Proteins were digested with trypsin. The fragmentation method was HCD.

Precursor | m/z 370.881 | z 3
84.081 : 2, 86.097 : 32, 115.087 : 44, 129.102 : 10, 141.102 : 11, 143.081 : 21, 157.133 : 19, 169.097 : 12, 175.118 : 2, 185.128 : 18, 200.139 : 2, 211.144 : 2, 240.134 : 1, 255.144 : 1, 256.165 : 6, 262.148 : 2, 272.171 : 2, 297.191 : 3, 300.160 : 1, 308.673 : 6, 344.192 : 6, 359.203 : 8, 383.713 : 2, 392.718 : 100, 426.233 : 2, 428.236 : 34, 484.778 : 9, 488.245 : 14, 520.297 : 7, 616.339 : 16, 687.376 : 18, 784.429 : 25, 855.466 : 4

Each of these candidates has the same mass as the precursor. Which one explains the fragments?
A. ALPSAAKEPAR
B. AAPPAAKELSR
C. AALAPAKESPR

C
Ion types: b and y; matched: 3 for A, 6 for B and 16 for C.

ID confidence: 0.99
Marked peaks: 84.081 = imm. K-NH3, 86.097 = imm. L/I, 115.087 = a2, 141.102 = internal AP-CO, 143.081 = b2, 157.133 = internal AL-CO, 169.097 = internal AP, 175.118 = y1, 185.128 = internal AL, 200.139 = internal AK, 240.134 = internal APA, 255.144 = y2-NH3, 256.165 = b3, 272.171 = y2, 297.191 = internal PAK, 300.160 = y5-NH3++, 308.673 = y5++, 344.192 = y6++, 359.203 = y3, 383.713 = y7-H2O++, 392.718 = y7++, 426.233 = internal PAKE, 428.236 = y8++, 484.778 = y9++, 488.245 = y4, 520.297 = y10++, 616.339 = y5, 687.376 = y6, 784.429 = y7, 855.466 = y8